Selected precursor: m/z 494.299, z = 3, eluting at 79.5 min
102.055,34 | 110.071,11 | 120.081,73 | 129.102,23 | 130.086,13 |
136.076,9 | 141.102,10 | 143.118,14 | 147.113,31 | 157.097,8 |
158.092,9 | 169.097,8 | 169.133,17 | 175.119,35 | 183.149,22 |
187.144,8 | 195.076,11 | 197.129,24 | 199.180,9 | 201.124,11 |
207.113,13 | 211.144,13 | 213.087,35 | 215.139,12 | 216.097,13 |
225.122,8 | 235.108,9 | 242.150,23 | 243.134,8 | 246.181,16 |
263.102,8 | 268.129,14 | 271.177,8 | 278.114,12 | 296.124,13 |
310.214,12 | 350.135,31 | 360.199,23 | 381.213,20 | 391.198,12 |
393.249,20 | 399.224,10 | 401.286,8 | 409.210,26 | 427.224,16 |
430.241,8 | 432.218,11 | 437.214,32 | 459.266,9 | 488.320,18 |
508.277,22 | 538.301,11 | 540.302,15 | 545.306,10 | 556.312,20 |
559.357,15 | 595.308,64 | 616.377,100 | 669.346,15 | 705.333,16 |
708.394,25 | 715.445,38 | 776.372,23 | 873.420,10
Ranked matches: {"LQVNTPLVGASLLR": "99%"}
PTMs: none | Formula: C66H117N19O19 | Theoretical neutral mass: 1479.8773 Da | Matched intensity: 26% | Protein: BPI fold-containing family A member 1 (BPIFA1, Q9NP55) | Residues whose order the peaks leave open: L1-Q2, V3-T5, P6-L7
Labelled peaks: {"158.092": "y1-NH3+", "175.119": "y1+", "216.097": "GAS internal", "225.122": "b2-NH3+", "242.150": "b2+", "271.177": "y2-NH3+", "310.214": "PLV internal", "401.286": "y3+", "488.320": "y4+", "538.301": "b5-H2O+", "556.312": "b5+", "559.357": "y5+", "616.377": "y6+", "715.445": "y7+"}

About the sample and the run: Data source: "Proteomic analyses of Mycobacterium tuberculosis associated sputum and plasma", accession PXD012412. The study covers Mycobacterium tuberculosis and Homo sapiens. enzyme=trypsin. Measured on Q Exactive (HCD).